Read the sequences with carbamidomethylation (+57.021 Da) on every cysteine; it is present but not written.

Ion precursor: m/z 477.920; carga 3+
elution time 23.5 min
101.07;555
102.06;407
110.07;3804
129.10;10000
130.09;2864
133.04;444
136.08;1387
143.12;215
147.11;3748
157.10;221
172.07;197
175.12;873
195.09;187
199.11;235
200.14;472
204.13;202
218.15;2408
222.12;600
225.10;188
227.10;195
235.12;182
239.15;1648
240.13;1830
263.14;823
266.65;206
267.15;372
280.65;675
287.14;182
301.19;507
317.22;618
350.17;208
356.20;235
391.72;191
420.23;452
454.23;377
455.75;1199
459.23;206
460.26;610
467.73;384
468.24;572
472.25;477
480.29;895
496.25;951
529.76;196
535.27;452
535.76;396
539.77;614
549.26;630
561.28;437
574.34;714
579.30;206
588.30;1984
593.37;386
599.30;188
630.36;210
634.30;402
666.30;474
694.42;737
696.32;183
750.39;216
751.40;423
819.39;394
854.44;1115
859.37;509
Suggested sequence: QKPSHCTIYVAK - high
Theoretical neutral mass: 1430.7340 Da | Organism: Homo sapiens | Observed mass: 1430.738 Da | Stretches of unproven order: Q1-K2
Fragment annotation: 101.07 (a(1)), 110.07 (imm H), 129.10 (y(1)-18), 130.09 (y(1)-17), 133.04 (imm C(cam)), 136.08 (imm Y), 147.11 (y(1)), 200.14 (y(2)-18), 218.15 (y(2)), 225.10 (int SH), 239.15 (b(2)-18), 240.13 (b(2)-17), 263.14 (int YV), 280.65 (b(5)-18^2), 317.22 (y(3)), 467.73 (b(8)-18^2), 472.25 (prec-17^3), 480.29 (y(4)), 496.25 (y(8)^2), 539.77 (y(9)^2), 549.26 (b(9)-18^2), 561.28 (b(5)-17), 579.30 (y(10)-18^2), 588.30 (y(10)^2), 593.37 (y(5)), 694.42 (y(6)), 696.32 (int PSHCTI), 854.44 (y(7))

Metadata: Source organism: Homo sapiens. Conditions of this sample: strain: HMEC; material: cell line. The spectra were recorded with HCD fragmentation.